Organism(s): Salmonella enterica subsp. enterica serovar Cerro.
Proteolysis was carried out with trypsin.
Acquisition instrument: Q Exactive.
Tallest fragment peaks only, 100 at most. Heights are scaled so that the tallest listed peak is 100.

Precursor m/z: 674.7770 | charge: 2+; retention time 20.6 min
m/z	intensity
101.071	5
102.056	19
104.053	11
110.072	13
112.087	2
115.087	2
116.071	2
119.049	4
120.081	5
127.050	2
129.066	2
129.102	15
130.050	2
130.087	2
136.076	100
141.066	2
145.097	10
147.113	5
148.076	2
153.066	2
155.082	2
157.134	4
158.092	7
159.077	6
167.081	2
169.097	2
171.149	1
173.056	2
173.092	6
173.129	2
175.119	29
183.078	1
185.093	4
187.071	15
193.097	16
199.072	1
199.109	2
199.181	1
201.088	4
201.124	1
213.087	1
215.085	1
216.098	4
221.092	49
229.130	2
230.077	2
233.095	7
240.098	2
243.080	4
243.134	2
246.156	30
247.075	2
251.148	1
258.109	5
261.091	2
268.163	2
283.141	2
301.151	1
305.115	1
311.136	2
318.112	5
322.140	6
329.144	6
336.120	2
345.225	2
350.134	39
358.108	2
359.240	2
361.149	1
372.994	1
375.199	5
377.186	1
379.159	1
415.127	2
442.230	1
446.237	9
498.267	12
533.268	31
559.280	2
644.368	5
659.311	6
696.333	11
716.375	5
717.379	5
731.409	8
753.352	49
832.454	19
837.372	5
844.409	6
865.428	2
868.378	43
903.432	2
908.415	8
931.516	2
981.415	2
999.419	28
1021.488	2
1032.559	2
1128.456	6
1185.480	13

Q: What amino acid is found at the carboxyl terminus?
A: Arginine [R].

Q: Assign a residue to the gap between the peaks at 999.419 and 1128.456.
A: Gap 129.037: glutamate (E), residue mass 129.043.

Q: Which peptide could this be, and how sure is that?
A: YGEMDGYSAEAR (99%)

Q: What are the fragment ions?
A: immonium Y (136.076); b2 (221.092); y7 (753.352); y8 (868.378); b3 (350.134); y5 (533.268); y2 (246.156); y1 (175.119); y9 (999.419); immonium E (102.056); a2 (193.097); int. GE (187.071); y11 (1185.480); immonium M (104.053); y6 (696.333); y4 (446.237); int. EM-CO (233.095); y1-NH3 (158.092); a3 (322.140); int. SA (159.077); int. AE-CO (173.092); y10 (1128.456); int. GEM (318.112); y3 (375.199); int. AE (201.088); int. EM-H2O (243.080); int. MD (247.075); int. DGY (336.120); y2-NH3 (229.130); int. SA-H2O (141.066); int. EM (261.091); int. DG (173.056); y9-H2O (981.415); immonium R-NH3 (112.087); int. GYSA (379.159); int. AE-H2O (183.078)

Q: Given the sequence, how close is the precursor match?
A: The error is -0.5 ppm, given a calculated m/z of 674.7773.

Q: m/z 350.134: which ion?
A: m/z 350.134 is identified as b3, representing the first 3 residues (YGE), charge 1+.

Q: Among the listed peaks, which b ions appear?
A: b2 and b3.

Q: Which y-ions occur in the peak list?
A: y1, y2, y3, y4, y5, y6, y7, y8, y9, y10 and y11.